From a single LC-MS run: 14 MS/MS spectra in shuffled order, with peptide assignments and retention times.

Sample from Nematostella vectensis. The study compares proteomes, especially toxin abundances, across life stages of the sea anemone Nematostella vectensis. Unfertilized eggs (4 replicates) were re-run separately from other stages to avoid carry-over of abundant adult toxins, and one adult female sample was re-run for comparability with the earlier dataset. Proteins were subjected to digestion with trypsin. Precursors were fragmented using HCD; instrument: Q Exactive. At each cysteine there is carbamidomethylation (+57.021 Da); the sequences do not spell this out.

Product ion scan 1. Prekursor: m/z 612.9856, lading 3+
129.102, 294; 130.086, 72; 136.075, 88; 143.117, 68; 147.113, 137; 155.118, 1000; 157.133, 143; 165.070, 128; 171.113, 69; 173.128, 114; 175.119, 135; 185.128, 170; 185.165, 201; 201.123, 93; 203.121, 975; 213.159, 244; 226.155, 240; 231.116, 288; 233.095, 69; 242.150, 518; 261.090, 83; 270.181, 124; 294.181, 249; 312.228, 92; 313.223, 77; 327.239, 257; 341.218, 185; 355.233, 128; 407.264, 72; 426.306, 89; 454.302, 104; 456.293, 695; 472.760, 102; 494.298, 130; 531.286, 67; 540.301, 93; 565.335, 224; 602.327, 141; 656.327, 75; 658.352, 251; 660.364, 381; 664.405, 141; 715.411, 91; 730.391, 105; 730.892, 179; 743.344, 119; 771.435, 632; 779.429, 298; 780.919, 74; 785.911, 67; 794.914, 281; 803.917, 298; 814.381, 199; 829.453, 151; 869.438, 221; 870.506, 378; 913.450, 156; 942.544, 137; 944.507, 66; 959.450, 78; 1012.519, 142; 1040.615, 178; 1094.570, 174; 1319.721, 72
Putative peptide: VMEGTPKDTVDVASLFK (99%)
Annotation: 203.121 a2, 660.364 y12^2+, 803.917 y15^2+, 779.429 y7, 129.102 y1-H2O, 231.116 b2, 794.914 y15-H2O^2+, 294.181 y2, 565.335 y5, 869.438 y16^2+, 730.892 y14-NH3^2+, 1094.570 y10, 664.405 y6, 147.113 y1, 494.298 y4, 730.391 y14-H2O^2+, 959.450 b9, 656.327 PKDTVD internal, 407.264 y3, 1319.721 y12, 130.086 y1-NH3
Likely co-fragmented peptide: IAGLVLSDPALR, charge 2, m/z 612.87; its peaks: 175.119 y1, 185.128 b2, 242.150 b3, 355.233 b4, 454.302 b5, 456.293 y4, 658.352 y6, 771.435 y7, 870.506 y8, 1040.615 y10
Eluted at 93.8 min

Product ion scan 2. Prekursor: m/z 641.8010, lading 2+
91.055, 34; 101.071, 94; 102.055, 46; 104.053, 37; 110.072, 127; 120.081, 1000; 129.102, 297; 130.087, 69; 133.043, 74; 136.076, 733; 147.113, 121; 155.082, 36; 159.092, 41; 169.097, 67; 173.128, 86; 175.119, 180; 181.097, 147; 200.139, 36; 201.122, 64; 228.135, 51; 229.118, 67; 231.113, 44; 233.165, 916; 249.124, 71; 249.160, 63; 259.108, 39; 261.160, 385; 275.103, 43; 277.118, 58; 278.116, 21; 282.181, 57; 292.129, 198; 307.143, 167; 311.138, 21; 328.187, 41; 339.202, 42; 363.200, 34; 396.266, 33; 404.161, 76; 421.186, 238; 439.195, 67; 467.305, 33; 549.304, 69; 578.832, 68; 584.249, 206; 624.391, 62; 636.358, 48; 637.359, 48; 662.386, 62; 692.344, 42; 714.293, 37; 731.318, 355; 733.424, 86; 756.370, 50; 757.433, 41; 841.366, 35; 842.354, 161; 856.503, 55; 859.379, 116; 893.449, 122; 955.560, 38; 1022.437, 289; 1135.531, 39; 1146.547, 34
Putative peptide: FLYQFYNCK (99%)
Annotation: 120.081 imm F, 233.165 a2, 136.076 imm Y, 261.160 b2, 731.318 y5, 129.102 y1-H2O, 1022.437 y7, 421.186 y3, 584.249 y4, 292.129 YQ internal, 307.143 y2, 842.354 y6-NH3, 147.113 y1, 859.379 y6, 101.071 imm Q, 404.161 y3-NH3, 133.043 imm C(cam), 130.087 y1-NH3, 439.195 YQF internal, 1135.531 y8, 714.293 y5-NH3, 311.138 FY internal, 278.116 YN internal
Eluted at 86.2 min

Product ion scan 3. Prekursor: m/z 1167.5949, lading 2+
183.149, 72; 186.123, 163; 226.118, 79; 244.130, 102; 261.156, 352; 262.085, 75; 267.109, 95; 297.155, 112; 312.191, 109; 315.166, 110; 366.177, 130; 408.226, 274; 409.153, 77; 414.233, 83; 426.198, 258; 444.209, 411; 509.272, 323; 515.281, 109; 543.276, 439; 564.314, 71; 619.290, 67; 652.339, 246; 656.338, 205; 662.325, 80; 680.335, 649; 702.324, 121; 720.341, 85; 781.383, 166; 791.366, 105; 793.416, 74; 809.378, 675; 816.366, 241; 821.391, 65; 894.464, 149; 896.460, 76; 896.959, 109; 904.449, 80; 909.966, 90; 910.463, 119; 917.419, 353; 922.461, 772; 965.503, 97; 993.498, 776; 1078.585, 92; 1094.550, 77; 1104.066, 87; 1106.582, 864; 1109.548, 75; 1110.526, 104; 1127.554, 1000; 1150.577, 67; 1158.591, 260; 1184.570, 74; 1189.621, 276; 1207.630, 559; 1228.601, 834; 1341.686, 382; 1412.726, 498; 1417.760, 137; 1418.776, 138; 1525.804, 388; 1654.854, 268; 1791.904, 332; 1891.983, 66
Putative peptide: [Acetyl]-SGKEVHELAITPITCFTFNK (99%)
Annotation: 1127.554 y9, 1106.582 b10, 1228.601 y10, 993.498 b9, 922.461 b8, 809.378 b7, 680.335 b6, 1207.630 b11, 1412.726 y12, 543.276 b5, 444.209 b4, 1525.804 y13, 1341.686 y11, 917.419 y7, 261.156 y2, 1791.904 y15, 509.272 y4, 1189.621 b11-H2O, 408.226 y3, 1654.854 y14, 1158.591 prec-H2O^2+, 426.198 b4-H2O, 652.339 a6, 816.366 y6, 656.338 y5, 781.383 a7, 186.123 GK internal, 894.464 a8, 1417.760 b13, 366.177 EVH internal, 297.155 b3-H2O, 315.166 b3, 312.191 ITP internal, 515.281 a5, 896.959 y15^2+ 13C, 791.366 b7-H2O, 1110.526 y9-NH3, 244.130 y2-NH3, 965.503 a9, 267.109 HE internal, 1078.585 a10, 720.341 PITCFT internal, 414.233 GKEV internal, 662.325 b6-H2O, 904.449 b8-H2O, 409.153 TCF internal, 896.460 y15^2+, 1109.548 y9-H2O, 262.085 TC internal, 619.290 PITCF internal
Eluted at 103.8 min

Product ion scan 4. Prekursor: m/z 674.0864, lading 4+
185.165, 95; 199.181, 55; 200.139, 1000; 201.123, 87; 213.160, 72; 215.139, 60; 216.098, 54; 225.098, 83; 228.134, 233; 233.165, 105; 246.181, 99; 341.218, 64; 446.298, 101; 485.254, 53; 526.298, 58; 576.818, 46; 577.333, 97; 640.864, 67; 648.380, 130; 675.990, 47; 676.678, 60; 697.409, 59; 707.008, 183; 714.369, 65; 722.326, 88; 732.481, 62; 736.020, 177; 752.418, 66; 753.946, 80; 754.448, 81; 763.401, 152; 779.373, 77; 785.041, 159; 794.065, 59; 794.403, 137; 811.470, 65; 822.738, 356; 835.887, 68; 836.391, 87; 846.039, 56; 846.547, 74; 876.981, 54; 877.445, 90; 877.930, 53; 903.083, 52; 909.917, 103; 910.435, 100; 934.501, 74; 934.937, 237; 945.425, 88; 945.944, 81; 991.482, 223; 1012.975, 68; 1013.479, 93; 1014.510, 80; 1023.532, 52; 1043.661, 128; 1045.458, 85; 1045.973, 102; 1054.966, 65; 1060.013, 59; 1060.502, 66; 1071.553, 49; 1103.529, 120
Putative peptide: NILFSHLDENERSDIFDAMSLVK (99%)
Annotation: 200.139 a2, 822.738 y21^3+, 934.937 y16^2+, 228.134 b2, 991.482 y17^2+, 707.008 y18^3+, 736.020 y19^3+, 785.041 y20^3+, 763.401 y7, 648.380 y6, 1103.529 y19^2+, 446.298 y4, 246.181 y2, 577.333 y5, 185.165 LV-CO internal, 201.123 SL internal, 836.391 b14^2+ 13C, 225.098 SH internal, 213.160 LV internal, 835.887 b14^2+, 341.218 b3, 215.139 y4-NH3^2+, 1060.013 y18^2+, 485.254 LFSH internal
Eluted at 119.9 min

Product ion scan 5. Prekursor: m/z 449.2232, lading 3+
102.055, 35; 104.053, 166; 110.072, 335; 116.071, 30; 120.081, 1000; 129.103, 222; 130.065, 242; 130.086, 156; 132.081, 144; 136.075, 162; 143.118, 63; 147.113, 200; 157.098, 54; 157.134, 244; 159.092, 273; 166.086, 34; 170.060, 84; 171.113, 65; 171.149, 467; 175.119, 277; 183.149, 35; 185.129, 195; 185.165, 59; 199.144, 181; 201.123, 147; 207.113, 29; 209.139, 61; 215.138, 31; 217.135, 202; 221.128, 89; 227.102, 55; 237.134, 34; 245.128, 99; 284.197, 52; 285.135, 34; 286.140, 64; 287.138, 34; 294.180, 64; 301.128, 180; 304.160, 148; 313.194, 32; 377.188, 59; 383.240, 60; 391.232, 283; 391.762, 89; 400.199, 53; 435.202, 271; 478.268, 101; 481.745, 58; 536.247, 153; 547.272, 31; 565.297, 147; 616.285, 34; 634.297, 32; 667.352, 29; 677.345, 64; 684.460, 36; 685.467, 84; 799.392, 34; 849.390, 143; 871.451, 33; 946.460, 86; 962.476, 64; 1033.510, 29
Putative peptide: VYHFSFSSPFK (99%)
Annotation: 120.081 imm F, 110.072 imm H, 391.232 y3, 129.103 y1-H2O, 147.113 y1, 136.075 imm Y, 130.086 y1-NH3, 565.297 y5, 478.268 y4, 245.128 b2-H2O, 946.460 y8, 294.180 y2, 400.199 b3, 799.392 y7, 616.285 b5-H2O, 634.297 b5, 547.272 b4
Eluted at 88.7 min

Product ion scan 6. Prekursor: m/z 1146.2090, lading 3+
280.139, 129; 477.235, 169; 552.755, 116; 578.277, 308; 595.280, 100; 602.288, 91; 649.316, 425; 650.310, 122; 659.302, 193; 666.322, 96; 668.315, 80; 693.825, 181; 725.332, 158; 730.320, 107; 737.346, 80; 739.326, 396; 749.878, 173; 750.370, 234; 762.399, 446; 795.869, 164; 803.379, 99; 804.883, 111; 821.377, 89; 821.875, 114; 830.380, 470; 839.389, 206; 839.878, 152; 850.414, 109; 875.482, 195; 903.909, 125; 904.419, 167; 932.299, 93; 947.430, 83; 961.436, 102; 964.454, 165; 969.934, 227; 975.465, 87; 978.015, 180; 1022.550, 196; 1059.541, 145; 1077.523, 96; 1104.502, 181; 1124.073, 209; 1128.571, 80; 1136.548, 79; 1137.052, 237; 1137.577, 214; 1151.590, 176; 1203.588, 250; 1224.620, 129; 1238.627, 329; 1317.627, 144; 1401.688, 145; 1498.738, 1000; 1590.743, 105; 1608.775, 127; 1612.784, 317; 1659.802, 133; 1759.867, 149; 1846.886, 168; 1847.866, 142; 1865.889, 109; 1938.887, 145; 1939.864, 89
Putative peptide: AAHTVDAHTAEVNCLSFNPYSEFILATGSADK (99%)
Annotation: 1498.738 y14, 830.380 b16-H2O^2+, 762.399 y8, 649.316 y7, 739.326 b14^2+, 1238.627 y12, 1612.784 y15, 578.277 y6, 1203.588 b12, 969.934 b18^2+, 839.389 b16^2+, 1022.550 y10, 875.482 y9, 659.302 b13^2+, 1104.502 b11, 1151.590 y11, 749.878 y14^2+, 477.235 y5, 1846.886 y17, 904.419 b9, 795.869 b15^2+, 1759.867 y16, 1401.688 y13, 1938.887 b18, 1317.627 b13, 280.139 b3, 903.909 b17-H2O^2+, 650.310 b13-H2O^2+, 552.755 b11^2+, 730.320 b14-H2O^2+, 1590.743 b15, 961.436 b18-NH3^2+, 595.280 b6, 803.379 b8, 666.322 b7, 602.288 b12^2+, 975.465 b10, 737.346 PYSEFI internal
Eluted at 111.4 min

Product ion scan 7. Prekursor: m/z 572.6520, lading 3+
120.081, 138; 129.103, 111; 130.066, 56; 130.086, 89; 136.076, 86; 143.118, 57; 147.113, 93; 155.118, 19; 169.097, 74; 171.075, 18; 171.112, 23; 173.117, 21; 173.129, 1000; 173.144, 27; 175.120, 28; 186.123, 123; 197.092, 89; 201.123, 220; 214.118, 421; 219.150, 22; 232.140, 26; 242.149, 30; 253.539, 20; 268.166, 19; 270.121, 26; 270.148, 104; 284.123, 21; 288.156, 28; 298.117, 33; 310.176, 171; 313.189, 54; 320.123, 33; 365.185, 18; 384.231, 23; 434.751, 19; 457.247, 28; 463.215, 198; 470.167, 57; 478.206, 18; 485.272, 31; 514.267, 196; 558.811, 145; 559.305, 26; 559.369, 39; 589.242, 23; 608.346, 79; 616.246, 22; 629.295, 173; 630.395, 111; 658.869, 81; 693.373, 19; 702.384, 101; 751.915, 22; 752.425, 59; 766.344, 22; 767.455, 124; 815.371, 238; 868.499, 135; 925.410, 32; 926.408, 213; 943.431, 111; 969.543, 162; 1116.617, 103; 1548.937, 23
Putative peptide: VNVSTVFTTHATLLGR (99%)
Annotation: 214.118 b2, 969.543 y9, 558.811 y10^2+, 120.081 imm F, 868.499 y8, 767.455 y7, 186.123 a2, 630.395 y6, 1116.617 y10, 702.384 y13^2+, 197.092 b2-NH3, 658.869 y12^2+, 608.346 y11^2+, 313.189 b3, 485.272 y9^2+, 175.120 y1, 288.156 VST internal, 232.140 y2, 384.231 y7^2+, 751.915 y14^2+, 173.117 y3^2+, 693.373 y13-H2O^2+, 434.751 y8^2+
Eluted at 90.8 min

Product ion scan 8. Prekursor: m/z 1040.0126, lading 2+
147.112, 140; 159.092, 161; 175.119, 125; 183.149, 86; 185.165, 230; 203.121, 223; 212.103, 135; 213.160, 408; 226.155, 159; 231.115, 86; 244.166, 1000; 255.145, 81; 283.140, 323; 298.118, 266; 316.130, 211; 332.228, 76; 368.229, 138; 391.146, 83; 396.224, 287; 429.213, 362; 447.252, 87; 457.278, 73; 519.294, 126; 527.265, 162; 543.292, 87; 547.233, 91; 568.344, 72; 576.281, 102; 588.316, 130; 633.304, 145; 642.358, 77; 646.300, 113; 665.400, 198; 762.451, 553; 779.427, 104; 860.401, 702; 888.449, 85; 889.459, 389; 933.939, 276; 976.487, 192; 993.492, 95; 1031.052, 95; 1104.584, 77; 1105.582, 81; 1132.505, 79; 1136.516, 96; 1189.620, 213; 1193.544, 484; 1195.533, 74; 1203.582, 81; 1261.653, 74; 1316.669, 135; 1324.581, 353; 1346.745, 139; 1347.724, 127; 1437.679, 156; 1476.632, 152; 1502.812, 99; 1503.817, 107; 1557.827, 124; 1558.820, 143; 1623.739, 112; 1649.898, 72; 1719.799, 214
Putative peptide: LVFPGGALMGCSPGFMNVPK (99%)
Annotation: 244.166 y2, 860.401 y17^2+, 1193.544 y11, 213.160 b2, 889.459 y8, 1324.581 y12, 283.140 PGGA internal, 396.224 PGGAL internal, 933.939 y18^2+, 185.165 a2, 1719.799 y17, 976.487 y9, 527.265 PGGALM internal, 226.155 y2-H2O, 1437.679 y13, 147.112 y1, 212.103 PGG internal, 588.316 y5, 646.300 PGFMNV internal, 1136.516 y10, 547.233 PGFMN internal, 642.358 b7, 332.228 a3, 457.278 b4
Eluted at 122.9 min

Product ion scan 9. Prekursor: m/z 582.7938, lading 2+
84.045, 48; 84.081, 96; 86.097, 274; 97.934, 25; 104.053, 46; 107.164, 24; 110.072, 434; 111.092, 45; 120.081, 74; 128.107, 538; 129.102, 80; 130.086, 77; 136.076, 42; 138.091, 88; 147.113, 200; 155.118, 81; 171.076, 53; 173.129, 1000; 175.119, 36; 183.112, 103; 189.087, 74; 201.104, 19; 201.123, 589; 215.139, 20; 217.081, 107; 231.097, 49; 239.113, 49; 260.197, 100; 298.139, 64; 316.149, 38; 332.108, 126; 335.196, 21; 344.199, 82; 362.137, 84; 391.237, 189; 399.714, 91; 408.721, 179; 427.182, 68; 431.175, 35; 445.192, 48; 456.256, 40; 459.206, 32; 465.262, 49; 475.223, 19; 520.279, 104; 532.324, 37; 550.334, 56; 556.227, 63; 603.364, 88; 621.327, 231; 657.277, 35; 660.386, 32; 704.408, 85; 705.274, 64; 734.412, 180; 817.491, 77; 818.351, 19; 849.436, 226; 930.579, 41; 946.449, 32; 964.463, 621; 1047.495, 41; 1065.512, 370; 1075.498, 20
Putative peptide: VTDDLTEMLK (99%)
Annotation: 173.129 a2, 964.463 y8, 201.123 b2, 1065.512 y9, 86.097 imm L/I, 621.327 y5, 849.436 y7, 147.113 y1, 391.237 y3, 734.412 y6, 332.108 TDD internal, 217.081 TD internal, 520.279 y4, 183.112 b2-H2O, 260.197 y2, 84.081 imm K-NH3, 362.137 TEM internal, 129.102 y1-H2O, 130.086 y1-NH3, 189.087 TD-CO internal, 298.139 b3-H2O, 231.097 TE internal, 445.192 TDDL internal, 84.045 imm E-H2O, 104.053 imm M, 1047.495 y9-H2O, 316.149 b3, 431.175 b4, 459.206 DLTE internal, 946.449 y8-H2O, 215.139 LT internal, 475.223 LTEM internal
Eluted at 88.8 min

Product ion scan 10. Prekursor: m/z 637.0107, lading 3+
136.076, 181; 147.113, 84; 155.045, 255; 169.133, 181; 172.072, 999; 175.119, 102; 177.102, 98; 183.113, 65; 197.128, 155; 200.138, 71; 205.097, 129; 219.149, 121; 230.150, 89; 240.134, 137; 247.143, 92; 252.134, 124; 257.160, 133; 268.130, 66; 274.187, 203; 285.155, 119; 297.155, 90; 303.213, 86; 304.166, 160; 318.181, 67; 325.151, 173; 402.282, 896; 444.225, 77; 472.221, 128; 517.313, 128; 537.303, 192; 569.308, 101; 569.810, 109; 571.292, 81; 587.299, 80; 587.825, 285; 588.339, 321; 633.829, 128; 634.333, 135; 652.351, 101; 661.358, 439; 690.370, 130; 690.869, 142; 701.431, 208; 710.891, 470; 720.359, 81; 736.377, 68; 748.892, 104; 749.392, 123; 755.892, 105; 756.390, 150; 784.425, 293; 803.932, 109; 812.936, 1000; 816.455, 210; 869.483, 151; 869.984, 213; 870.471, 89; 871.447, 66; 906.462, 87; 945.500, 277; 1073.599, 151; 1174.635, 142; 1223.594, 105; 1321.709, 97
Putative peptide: GNIGFVFTKEDLADVRK (99%)
Annotation: 812.936 y14^2+, 172.072 b2, 402.282 y3, 710.891 y12^2+, 661.358 y11^2+, 588.339 y5, 784.425 y13^2+, 587.825 y10^2+, 945.500 y8, 155.045 b2-NH3, 869.984 y15^2+ 13C, 816.455 y7, 701.431 y6, 537.303 y9^2+, 325.151 b4-NH3, 304.166 GFV internal, 869.483 y15^2+, 1073.599 y9, 1174.635 y10, 257.160 a3, 205.097 GF internal, 517.313 y4, 472.221 b5-NH3, 219.149 FV-CO internal, 285.155 b3, 803.932 y14-H2O^2+, 177.102 GF-CO internal, 1321.709 y11, 247.143 FV internal, 230.150 TK internal, 303.213 y2, 147.113 y1, 571.292 b6-NH3, 318.181 IGF internal, 268.130 b3-NH3
Eluted at 81.7 min

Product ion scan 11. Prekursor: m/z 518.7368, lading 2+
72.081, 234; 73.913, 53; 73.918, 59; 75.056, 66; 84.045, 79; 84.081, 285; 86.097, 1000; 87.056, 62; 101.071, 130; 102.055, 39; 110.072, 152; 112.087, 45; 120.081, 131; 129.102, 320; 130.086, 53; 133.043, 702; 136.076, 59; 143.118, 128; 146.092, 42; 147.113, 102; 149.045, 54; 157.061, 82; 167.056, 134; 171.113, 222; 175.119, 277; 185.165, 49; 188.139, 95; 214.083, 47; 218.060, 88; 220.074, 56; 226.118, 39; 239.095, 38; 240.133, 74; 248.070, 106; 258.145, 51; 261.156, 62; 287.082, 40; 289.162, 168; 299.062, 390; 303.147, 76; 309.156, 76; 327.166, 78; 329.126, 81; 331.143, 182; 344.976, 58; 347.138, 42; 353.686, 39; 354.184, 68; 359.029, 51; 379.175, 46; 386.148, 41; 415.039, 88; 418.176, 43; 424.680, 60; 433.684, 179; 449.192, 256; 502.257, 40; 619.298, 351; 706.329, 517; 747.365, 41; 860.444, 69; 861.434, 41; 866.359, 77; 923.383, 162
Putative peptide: LGCSVACGGR (99%)
Annotation: 86.097 imm L/I, 133.043 imm C(cam), 706.329 y7, 619.298 y6, 175.119 y1, 449.192 y4, 72.081 imm V, 171.113 b2, 331.143 b3, 433.684 y8^2+, 289.162 y3, 923.383 y9, 143.118 a2, 248.070 CS internal, 218.060 GC internal, 329.126 CSV-H2O internal, 866.359 y8, 303.147 a3, 240.133 SVA-H2O internal, 424.680 y8-H2O^2+, 220.074 CS-CO internal, 258.145 SVA internal, 112.087 imm R-NH3, 418.176 b4, 347.138 CSV internal
Eluted at 47.4 min

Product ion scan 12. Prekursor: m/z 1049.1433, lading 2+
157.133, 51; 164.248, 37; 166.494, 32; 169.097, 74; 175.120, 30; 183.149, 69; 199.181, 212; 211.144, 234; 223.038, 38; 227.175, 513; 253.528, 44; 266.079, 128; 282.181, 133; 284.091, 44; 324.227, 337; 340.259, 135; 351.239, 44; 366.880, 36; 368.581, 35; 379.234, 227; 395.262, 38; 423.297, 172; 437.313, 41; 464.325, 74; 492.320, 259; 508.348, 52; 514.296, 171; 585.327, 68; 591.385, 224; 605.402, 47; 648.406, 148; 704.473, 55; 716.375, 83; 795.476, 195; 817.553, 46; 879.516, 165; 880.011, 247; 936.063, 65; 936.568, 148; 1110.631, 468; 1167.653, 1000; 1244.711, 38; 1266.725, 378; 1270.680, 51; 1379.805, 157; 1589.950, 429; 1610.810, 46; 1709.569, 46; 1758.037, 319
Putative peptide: IILPAPLLVGPALIMAPLER (99%)
Annotation: 1167.653 y11, 227.175 b2, 1110.631 y10, 1589.950 y15, 1266.725 y12, 324.227 ILP internal, 1758.037 y17, 492.320 PAPLL internal, 880.011 y17^2+ 13C, 211.144 LP internal, 379.234 LPAP internal, 591.385 PAPLLV internal, 199.181 a2, 795.476 y15^2+, 423.297 PLLV internal, 514.296 y4, 879.516 y17^2+, 1379.805 y13, 340.259 b3, 282.181 LPA internal, 716.375 y6, 169.097 PA internal, 183.149 LP-CO internal, 936.063 y18^2+, 508.348 b5, 605.402 b6, 437.313 b4, 395.262 ILPA internal, 175.120 y1
Eluted at 162.5 min

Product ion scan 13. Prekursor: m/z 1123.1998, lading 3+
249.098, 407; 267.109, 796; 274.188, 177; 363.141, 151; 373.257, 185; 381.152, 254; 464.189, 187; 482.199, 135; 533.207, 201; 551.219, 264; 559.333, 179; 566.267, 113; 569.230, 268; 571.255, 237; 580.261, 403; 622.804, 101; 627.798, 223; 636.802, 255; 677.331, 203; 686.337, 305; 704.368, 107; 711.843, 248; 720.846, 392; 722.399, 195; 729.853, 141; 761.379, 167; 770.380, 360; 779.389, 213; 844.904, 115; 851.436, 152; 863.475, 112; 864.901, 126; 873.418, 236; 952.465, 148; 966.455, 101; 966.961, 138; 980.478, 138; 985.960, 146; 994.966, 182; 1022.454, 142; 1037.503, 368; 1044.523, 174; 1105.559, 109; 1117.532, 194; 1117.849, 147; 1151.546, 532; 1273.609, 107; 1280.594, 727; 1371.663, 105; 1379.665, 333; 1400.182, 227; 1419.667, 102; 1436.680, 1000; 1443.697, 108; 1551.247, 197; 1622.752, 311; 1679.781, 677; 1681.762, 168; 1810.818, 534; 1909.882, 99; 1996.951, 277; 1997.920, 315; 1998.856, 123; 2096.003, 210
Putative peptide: EHNTSPEINHIVSVMGWGVENGEEYWVVR (99%)
Annotation: 1436.680 y12, 267.109 b2, 1280.594 y10, 1679.781 y14, 1810.818 y15, 1151.546 y9, 249.098 b2-H2O, 580.261 b10^2+, 720.846 b13-H2O^2+, 1037.503 y8, 770.380 b14-H2O^2+, 1379.665 y11, 1622.752 y13, 686.337 b12^2+, 569.230 b5, 551.219 b5-H2O, 636.802 b11^2+, 381.152 b3, 571.255 b10-H2O^2+, 873.418 b16^2+, 1400.182 y24^2+, 627.798 b11-H2O^2+, 779.389 b14^2+, 2096.003 y18, 677.331 b12-H2O^2+, 1551.247 y27^2+, 722.399 y5, 1117.532 prec-NH3^3+, 464.189 b4-H2O, 373.257 y3, 994.966 b18^2+, 559.333 y4, 274.188 y2, 851.436 y6, 363.141 b3-H2O, 985.960 b18-H2O^2+, 1022.454 b9, 729.853 b13^2+, 966.961 b17^2+ 13C, 980.478 y7, 482.199 b4, 864.901 b16-NH3^2+, 844.904 b15^2+, 1443.697 y25^2+, 704.368 PEINHI internal, 1371.663 b12, 1419.667 y12-NH3, 966.455 b17^2+, 1909.882 y16
Eluted at 121.9 min

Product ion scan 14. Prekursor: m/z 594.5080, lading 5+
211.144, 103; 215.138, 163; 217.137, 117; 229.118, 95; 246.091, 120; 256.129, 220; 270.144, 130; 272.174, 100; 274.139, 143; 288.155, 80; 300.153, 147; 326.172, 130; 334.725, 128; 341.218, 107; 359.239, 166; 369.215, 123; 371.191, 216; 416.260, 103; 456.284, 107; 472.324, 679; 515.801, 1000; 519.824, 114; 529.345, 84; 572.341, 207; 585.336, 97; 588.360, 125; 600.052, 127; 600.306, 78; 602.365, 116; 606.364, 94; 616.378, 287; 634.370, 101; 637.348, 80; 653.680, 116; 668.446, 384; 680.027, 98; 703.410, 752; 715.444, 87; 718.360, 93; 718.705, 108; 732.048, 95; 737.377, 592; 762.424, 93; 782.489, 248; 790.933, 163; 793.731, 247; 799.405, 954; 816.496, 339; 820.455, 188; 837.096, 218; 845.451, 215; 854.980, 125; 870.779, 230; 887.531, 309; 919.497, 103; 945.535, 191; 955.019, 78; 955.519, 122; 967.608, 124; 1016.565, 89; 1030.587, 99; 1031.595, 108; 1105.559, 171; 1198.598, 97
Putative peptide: SVTATLWGDEAEKFEEHAGKNPVLAIR (99%)
Annotation: 799.405 y21^3+, 472.324 y4, 737.377 y20^3+, 668.446 y6, 782.489 y7, 256.129 TAT-H2O internal, 837.096 y22^3+, 1105.559 y20^2+, 359.239 y3, 215.138 TL internal, 790.933 y14^2+, 274.139 TAT internal, 270.144 b3-H2O, 334.725 y6^2+, 854.980 y15^2+, 588.360 y11^2+, 967.608 y9, 955.519 y17^2+ 13C, 519.824 y10^2+, 919.497 y16^2+, 680.027 y18^3+, 1198.598 y21^2+, 718.360 y19^3+, 288.155 b3, 955.019 y17^2+
Eluted at 99.0 min